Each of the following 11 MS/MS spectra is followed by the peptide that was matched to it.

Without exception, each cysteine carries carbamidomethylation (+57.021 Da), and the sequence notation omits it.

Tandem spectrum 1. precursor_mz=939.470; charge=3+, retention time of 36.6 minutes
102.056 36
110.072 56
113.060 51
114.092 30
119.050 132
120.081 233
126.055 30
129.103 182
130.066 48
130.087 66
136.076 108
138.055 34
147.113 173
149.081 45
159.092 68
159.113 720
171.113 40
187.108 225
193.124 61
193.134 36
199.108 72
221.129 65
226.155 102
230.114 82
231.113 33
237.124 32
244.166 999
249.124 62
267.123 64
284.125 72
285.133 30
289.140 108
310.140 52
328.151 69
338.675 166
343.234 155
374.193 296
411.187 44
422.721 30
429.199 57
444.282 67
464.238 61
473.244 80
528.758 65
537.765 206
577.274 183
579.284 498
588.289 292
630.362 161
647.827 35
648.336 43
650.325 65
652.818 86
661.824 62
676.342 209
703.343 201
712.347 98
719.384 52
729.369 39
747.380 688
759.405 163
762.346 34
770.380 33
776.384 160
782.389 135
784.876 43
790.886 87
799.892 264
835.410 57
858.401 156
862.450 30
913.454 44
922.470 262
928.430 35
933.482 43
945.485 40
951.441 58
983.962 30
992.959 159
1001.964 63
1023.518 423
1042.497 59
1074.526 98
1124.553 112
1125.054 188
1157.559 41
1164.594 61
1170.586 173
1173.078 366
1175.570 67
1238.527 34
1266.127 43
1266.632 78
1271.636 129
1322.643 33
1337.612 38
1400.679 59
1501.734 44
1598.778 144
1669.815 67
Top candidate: [+42.0106]-SRSVPPSASHVAPTETFTYEWTVPK, 0.99
Chemical formula: C128H190N32O40
Source protein: Ceruloplasmin (CP, P00450)
Position in protein: 499-523
Precursor neutral mass: 2815.388 Da
Order taken from the database: S1-R2, S3-V4, P6-V11
Assignments: 102.056 = a1, 110.072 = imm. H, 120.081 = imm. F, 129.103 = y1-H2O, 130.087 = y1-NH3, 136.076 = imm. Y, 147.113 = y1, 159.092 = imm. W, 226.155 = y2-H2O, 244.166 = y2, 310.140 = int. PTE-H2O, 328.151 = int. PTE, 343.234 = y3, 429.199 = int. PTET, 444.282 = y4, 577.274 = int. PPSASH, 630.362 = y5, 759.405 = y6, 790.886 = y13-H2O(2+), 799.892 = y13(2+), 835.410 = y14(2+), 922.470 = y7, 1023.518 = y8, 1124.553 = y20(2+), 1125.054 = y20(2+)+i, 1170.586 = y9, 1173.078 = y21(2+), 1266.127 = y23(2+), 1266.632 = y23(2+)+i, 1271.636 = y10, 1400.679 = y11, 1501.734 = y12, 1598.778 = y13, 1669.815 = y14

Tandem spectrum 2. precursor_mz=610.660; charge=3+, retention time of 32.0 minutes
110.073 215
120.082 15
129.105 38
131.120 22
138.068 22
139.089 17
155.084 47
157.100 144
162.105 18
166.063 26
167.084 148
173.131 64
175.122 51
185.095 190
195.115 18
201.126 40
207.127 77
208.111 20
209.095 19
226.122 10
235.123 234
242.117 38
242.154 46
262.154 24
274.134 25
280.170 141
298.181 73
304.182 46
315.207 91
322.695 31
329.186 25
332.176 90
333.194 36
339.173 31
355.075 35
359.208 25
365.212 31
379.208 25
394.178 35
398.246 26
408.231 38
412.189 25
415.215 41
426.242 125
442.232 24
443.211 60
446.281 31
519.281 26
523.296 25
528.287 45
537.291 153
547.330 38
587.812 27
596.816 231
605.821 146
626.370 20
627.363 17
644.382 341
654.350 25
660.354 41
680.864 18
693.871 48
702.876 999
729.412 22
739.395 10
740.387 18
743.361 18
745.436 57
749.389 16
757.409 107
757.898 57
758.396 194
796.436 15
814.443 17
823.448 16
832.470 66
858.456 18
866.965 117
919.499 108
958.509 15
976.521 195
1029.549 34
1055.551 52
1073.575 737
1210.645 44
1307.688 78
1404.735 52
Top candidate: PSLQPPHPGSSTPTLASR, 0.99
Chemical formula: C79H128N24O26
Source protein: Rho guanine nucleotide exchange factor 40 (ARHGEF40, Q8TER5)
Position in protein: 1481-1498
Precursor neutral mass: 1828.958 Da
Order taken from the database: none
Assignments: 110.073 = imm. H, 155.084 = int. PG, 157.100 = a2, 167.084 = b2-H2O, 173.131 = int. SL-CO, 175.122 = y1, 185.095 = b2, 195.115 = int. PP, 201.126 = int. SL, 207.127 = int. PH-CO, 226.122 = int. QP, 235.123 = int. PH, 242.117 = int. PGS, 242.154 = int. LQ, 262.154 = y2, 280.170 = b3-H2O, 298.181 = b3, 322.695 = y6(2+), 329.186 = int. SLQ, 332.176 = int. PPH, 333.194 = y3, 379.208 = b7(2+), 398.246 = a4, 408.231 = b4-H2O, 426.242 = b4, 446.281 = y4, 523.296 = b5, 528.287 = y11-H2O(2+), 537.291 = y11(2+), 547.330 = y5, 596.816 = y12-H2O(2+), 605.821 = y12(2+), 626.370 = y6-H2O, 644.382 = y6, 654.350 = y13(2+), 693.871 = y14-H2O(2+), 702.876 = y14(2+), 729.412 = a7, 739.395 = b7-H2O, 740.387 = b7-NH3, 745.436 = y7, 757.409 = b7, 757.898 = y15-H2O(2+), 758.396 = y15-NH3(2+), 823.448 = y16(2+), 832.470 = y8, 858.456 = y17-NH3(2+), 866.965 = y17(2+), 919.499 = y9, 958.509 = y10-H2O, 976.521 = y10, 1073.575 = y11, 1210.645 = y12, 1307.688 = y13, 1404.735 = y14

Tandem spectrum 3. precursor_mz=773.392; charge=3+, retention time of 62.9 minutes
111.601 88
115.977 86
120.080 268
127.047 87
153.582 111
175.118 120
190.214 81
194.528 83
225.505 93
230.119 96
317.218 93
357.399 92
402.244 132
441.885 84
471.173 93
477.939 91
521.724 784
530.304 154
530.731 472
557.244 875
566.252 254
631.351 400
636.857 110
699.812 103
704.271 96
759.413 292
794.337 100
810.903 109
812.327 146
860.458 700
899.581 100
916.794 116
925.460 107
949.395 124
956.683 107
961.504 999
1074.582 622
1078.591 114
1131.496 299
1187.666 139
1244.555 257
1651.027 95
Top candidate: [+42.0106]-NEDKDPAFTALLTTQTQVQR, 0.99
Chemical formula: C99H160N28O36
Source protein: Cysteine-rich secretory protein 3 (CRISP3, P54108)
Position in protein: 21-40
Precursor neutral mass: 2317.154 Da
Order taken from the database: N1-A7, F8-T9, V18-Q19
Assignments: 120.080 = imm. F, 175.118 = y1, 402.244 = y3, 521.724 = b9-H2O(2+), 530.304 = y4, 530.731 = b9(2+), 557.244 = b10-H2O(2+), 566.252 = b10(2+), 631.351 = y5, 759.413 = y6, 794.337 = b7-H2O, 812.327 = b7, 860.458 = y7, 961.504 = y8, 1074.582 = y9, 1131.496 = b10, 1187.666 = y10, 1244.555 = b11

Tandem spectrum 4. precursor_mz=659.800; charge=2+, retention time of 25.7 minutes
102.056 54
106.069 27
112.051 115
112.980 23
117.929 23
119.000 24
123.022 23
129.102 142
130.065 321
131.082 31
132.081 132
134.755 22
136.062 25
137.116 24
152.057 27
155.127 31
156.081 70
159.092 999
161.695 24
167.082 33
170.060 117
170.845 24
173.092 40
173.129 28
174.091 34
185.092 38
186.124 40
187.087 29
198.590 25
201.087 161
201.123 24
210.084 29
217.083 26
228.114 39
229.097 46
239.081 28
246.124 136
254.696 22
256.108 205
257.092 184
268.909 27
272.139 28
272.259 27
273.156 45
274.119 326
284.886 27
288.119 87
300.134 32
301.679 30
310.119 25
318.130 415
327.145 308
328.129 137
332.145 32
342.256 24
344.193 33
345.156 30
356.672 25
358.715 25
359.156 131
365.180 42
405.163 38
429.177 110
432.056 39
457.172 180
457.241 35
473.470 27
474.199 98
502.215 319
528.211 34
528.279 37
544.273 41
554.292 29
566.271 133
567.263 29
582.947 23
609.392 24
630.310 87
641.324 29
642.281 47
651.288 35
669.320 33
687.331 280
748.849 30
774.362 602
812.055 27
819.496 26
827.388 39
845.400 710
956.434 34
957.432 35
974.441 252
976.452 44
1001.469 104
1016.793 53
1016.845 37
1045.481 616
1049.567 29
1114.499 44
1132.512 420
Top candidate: WSAEASGKPSPSD, 0.99
Chemical formula: C56H83N15O22
Source protein: Transport and Golgi organization protein 1 homolog (MIA3, Q5JRA6)
Position in protein: 1716-1728
Precursor neutral mass: 1317.585 Da
Order taken from the database: P11-D13
Assignments: 102.056 = imm. E, 159.092 = imm. W, 167.082 = int. PS-H2O, 173.092 = int. AE-CO, 185.092 = int. PS, 186.124 = int. GK, 201.087 = int. AE, 246.124 = a2, 256.108 = b2-H2O, 273.156 = int. SGK, 274.119 = b2, 288.119 = int. SAE, 318.130 = y3, 327.145 = b3-H2O, 344.193 = int. ASGK, 345.156 = b3, 359.156 = int. SAEA, 405.163 = y4, 474.199 = b4, 502.215 = y5, 630.310 = y6, 651.288 = parent-NH3(2+), 669.320 = y7-H2O, 687.331 = y7, 774.362 = y8, 827.388 = y9-H2O, 845.400 = y9, 956.434 = y10-H2O, 957.432 = y10-H2O+i, 974.441 = y10, 1001.469 = b10, 1045.481 = y11, 1114.499 = y12-H2O, 1132.512 = y12

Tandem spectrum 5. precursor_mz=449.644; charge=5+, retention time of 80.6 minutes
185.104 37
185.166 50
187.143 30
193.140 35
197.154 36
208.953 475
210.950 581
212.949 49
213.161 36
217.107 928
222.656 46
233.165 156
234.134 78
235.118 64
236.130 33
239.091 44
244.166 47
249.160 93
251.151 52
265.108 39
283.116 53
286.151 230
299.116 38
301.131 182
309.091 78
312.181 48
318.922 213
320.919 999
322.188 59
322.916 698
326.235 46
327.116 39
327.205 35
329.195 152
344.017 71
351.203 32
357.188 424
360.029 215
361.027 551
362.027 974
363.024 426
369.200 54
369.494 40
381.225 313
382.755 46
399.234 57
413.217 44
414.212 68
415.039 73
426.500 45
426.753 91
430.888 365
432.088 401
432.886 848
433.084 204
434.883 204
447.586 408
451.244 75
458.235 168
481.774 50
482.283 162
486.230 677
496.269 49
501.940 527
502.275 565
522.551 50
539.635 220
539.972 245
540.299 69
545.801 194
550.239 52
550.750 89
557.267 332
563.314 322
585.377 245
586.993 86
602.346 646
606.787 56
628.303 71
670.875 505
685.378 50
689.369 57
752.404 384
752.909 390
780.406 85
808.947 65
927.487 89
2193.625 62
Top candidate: REAEAAIYHLQLFEELRR, 0.99
Chemical formula: C100H158N30O29
Source protein: Pyruvate kinase PKM (PKM, P14618)
Position in protein: 383-400
Precursor neutral mass: 2243.184 Da
Order taken from the database: R1-E2, L12-E15, L16-R18
Assignments: 222.656 = y3(2+), 286.151 = b2, 329.195 = a3, 357.188 = b3, 381.225 = int. ELR-H2O, 399.234 = int. ELR, 414.212 = int. IYH, 447.586 = y10(3+), 458.235 = a4, 481.774 = y7(2+), 486.230 = b4, 501.940 = y11(3+), 502.275 = y11(3+)+i, 539.635 = y12(3+), 539.972 = y12(3+)+i, 545.801 = y8(2+), 557.267 = b5, 563.314 = y13(3+), 586.993 = y14(3+), 602.346 = y9(2+), 628.303 = b6, 670.875 = y10(2+), 689.369 = b12-H2O(2+), 752.404 = y11(2+), 752.909 = y11(2+)+i, 808.947 = y12(2+)

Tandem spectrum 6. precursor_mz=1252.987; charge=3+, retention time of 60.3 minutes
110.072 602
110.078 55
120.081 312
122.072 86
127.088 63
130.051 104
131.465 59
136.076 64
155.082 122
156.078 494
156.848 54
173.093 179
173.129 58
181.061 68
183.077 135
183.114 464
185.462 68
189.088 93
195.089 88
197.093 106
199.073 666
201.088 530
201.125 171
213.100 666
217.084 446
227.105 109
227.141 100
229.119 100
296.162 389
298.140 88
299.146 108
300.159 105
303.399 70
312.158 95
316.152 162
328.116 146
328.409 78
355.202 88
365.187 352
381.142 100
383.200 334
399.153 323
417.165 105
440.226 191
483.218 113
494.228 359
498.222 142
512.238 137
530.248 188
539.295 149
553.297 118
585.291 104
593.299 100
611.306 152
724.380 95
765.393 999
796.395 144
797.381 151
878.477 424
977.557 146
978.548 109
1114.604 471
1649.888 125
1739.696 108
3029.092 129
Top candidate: EALSEVNATGVAMLFSAGTFLYVATVHVLPEVGGIGH, 0.90
Chemical formula: C171H266N42O51S
Source protein: Zinc transporter ZIP9 (SLC39A9, Q9NUM3)
Position in protein: 235-271
Precursor neutral mass: 3755.939 Da
Order taken from the database: E1-A2, L3-E5, V6-V26, P30-E31, G34-I35
Assignments: 110.072 = imm. H, 120.081 = imm. F, 136.076 = imm. Y, 156.078 = y1, 173.093 = a2, 173.129 = int. LS-CO, 183.077 = b2-H2O, 183.114 = int. LS-H2O, 189.088 = int. SE-CO, 195.089 = y2-H2O, 199.073 = int. SE-H2O, 201.088 = b2, 201.125 = int. LS, 213.100 = y2, 217.084 = int. SE, 227.105 = int. PE, 229.119 = int. EV, 296.162 = b3-H2O, 298.140 = int. SEV-H2O, 316.152 = int. SEV, 383.200 = y4, 440.226 = y5, 512.238 = b5-H2O, 530.248 = b5, 539.295 = y6, 553.297 = int. PEVGGI, 611.306 = b6-H2O, 765.393 = y8, 796.395 = b8-H2O, 797.381 = b8-NH3, 878.477 = y9, 977.557 = y10, 1114.604 = y11

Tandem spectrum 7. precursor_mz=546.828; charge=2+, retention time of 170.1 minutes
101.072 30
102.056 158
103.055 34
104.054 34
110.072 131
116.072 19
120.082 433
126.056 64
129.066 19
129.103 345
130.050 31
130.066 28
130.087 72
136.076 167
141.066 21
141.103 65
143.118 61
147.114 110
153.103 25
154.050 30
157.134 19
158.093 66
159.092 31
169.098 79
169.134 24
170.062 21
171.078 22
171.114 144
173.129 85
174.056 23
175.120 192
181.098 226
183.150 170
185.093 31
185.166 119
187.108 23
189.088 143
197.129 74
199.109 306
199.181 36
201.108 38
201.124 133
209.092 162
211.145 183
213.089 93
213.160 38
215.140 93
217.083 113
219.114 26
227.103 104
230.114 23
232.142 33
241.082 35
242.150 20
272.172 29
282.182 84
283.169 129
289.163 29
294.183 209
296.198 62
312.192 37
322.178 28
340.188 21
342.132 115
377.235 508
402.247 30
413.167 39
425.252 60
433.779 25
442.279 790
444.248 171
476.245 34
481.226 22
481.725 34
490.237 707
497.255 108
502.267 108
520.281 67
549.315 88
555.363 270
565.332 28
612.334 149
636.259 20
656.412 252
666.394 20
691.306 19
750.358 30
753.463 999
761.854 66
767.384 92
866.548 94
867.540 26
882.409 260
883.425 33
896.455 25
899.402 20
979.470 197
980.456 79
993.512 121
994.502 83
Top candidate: EPLPTLPLGR, 0.90
Chemical formula: C50H85N13O14
Precursor neutral mass: 1091.641 Da
Order taken from the database: E1-P2, P7-L8
Assignments: 102.056 = a1, 158.093 = y1-NH3, 175.120 = y1, 199.109 = a2, 209.092 = b2-H2O, 227.103 = b2, 232.142 = y2, 312.192 = a3, 322.178 = b3-H2O, 340.188 = b3, 377.235 = y7(2+), 425.252 = y4-NH3, 433.779 = y8(2+), 442.279 = y4, 520.281 = b5-H2O, 555.363 = y5, 656.412 = y6, 753.463 = y7, 866.548 = y8

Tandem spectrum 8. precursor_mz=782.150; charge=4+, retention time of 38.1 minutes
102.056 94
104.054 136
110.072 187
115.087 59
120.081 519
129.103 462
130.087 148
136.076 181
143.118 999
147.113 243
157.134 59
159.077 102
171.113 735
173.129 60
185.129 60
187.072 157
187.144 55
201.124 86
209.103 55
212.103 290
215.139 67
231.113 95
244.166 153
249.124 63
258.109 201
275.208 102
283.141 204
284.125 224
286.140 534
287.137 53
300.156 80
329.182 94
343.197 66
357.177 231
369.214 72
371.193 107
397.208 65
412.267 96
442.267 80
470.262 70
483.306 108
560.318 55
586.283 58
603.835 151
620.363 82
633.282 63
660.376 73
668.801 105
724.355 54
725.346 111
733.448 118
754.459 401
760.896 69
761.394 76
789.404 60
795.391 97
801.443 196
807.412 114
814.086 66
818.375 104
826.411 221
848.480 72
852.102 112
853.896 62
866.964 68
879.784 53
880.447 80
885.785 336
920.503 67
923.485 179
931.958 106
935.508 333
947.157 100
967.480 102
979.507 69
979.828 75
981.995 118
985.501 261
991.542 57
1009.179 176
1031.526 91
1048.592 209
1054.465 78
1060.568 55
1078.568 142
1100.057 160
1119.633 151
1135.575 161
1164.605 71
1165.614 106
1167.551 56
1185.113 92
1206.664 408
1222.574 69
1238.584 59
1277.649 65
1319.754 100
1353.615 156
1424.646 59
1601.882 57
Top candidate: KVADALTNAVAHVDDMPNALSALSDLHAHK via the M+1 peak, 0.85
Chemical formula: C134H218N40O44S
Precursor neutral mass: 3124.571 Da (M+1 peak)
Order taken from the database: K1-D15, P17-N18, S24-H29
Assignments: 104.054 = imm. M, 110.072 = imm. H, 129.103 = y1-H2O, 130.087 = y1-NH3, 147.113 = y1, 397.208 = b4-NH3, 760.896 = b15(2+), 761.394 = b15(2+)+i, 789.404 = y7-H2O, 807.412 = y7, 826.411 = b16(2+), 920.503 = y8, 931.958 = b18(2+), 967.480 = b19(2+), 991.542 = y9, 1060.568 = y10-H2O, 1078.568 = y10

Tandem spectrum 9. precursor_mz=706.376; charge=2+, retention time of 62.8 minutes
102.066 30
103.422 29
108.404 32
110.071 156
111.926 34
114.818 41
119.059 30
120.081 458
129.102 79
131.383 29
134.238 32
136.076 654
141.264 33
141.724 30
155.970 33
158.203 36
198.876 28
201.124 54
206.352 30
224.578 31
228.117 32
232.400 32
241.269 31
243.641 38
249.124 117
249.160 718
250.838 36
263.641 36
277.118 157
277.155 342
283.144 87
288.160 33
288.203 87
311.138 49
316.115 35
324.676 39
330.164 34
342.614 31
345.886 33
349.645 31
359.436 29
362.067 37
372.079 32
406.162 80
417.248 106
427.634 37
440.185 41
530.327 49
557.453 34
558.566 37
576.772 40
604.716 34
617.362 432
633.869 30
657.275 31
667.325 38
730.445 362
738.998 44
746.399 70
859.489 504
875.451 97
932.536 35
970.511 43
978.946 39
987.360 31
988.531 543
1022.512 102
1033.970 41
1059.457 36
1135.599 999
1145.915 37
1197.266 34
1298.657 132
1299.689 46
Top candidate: LYFEELSLERI, 0.99
Chemical formula: C66H102N14O20
Source protein: Carbamoyl-phosphate synthase [ammonia], mitochondrial (CPS1, P31327)
Position in protein: 1030-1040
Precursor neutral mass: 1410.737 Da
Order taken from the database: R10-I11
Assignments: 120.081 = imm. F, 136.076 = imm. Y, 201.124 = int. LS, 249.124 = int. FE-CO, 249.160 = a2, 277.118 = int. FE, 277.155 = b2, 283.144 = int. YF-CO, 288.203 = y2, 311.138 = int. YF, 330.164 = int. ELS, 406.162 = int. FEE, 417.248 = y3, 440.185 = int. YFE, 530.327 = y4, 617.362 = y5, 730.445 = y6, 859.489 = y7, 970.511 = y8-H2O, 988.531 = y8, 1135.599 = y9, 1298.657 = y10

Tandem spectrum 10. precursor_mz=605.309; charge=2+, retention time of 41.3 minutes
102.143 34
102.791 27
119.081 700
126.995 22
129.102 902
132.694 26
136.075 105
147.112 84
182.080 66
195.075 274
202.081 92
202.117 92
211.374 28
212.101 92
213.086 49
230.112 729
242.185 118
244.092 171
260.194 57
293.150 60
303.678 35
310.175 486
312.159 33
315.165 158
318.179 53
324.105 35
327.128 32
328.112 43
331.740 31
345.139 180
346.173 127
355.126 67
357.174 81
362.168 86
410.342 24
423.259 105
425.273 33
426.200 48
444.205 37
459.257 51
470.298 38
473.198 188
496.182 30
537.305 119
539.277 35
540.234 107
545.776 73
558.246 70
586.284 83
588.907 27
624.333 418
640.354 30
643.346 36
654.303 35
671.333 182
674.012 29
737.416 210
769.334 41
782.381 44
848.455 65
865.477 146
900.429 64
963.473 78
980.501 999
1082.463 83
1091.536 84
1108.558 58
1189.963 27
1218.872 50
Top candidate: TQDQISNIKY, 0.99
Chemical formula: C52H84N14O19
Source protein: LIM and SH3 domain protein 1 (LASP1, Q14847)
Position in protein: 113-122
Precursor neutral mass: 1208.603 Da
Order taken from the database: none
Assignments: 136.075 = imm. Y, 182.080 = y1, 202.081 = int. SN, 202.117 = a2, 212.101 = b2-H2O, 213.086 = b2-NH3, 230.112 = b2, 242.185 = int. IK, 244.092 = int. QD, 293.150 = y2-NH3, 310.175 = y2, 315.165 = int. ISN, 327.128 = b3-H2O, 328.112 = b3-NH3, 345.139 = b3, 357.174 = int. DQI, 423.259 = y3, 444.205 = int. DQIS, 473.198 = b4, 537.305 = y4, 545.776 = y9-H2O(2+), 586.284 = b5, 624.333 = y5, 737.416 = y6, 848.455 = y7-NH3, 865.477 = y7, 963.473 = y8-NH3, 980.501 = y8, 1091.536 = y9-NH3, 1108.558 = y9

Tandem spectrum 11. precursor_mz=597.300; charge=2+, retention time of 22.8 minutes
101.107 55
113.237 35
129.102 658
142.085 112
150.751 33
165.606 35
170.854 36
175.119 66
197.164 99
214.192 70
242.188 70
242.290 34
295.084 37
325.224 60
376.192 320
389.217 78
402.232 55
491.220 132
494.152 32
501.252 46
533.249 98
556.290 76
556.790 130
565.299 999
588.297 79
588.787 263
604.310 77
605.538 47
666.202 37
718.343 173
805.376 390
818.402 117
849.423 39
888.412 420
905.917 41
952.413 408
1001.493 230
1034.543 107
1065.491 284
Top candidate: KLM[+15.9949]SNLDSNR, 0.99
Chemical formula: C47H84N16O18S
Source protein: Protein S100-A4 (S100A4, P26447)
Position in protein: 57-66
Precursor neutral mass: 1192.585 Da
Order taken from the database: S8-N9
Assignments: 101.107 = a1, 175.119 = y1, 214.192 = a2, 242.188 = b2, 325.224 = b3-CH4SO, 376.192 = y3, 389.217 = b3, 491.220 = y4, 501.252 = y9-CH4SO(2+), 533.249 = y9(2+), 565.299 = parent-CH4SO(2+), 588.297 = parent-H2O(2+), 588.787 = parent-NH3(2+), 604.310 = y5, 718.343 = y6, 805.376 = y7, 818.402 = b7, 888.412 = b8-NH3, 952.413 = y8, 1001.493 = y9-CH4SO, 1065.491 = y9

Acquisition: Organism(s): Homo sapiens. Fragmented by HCD.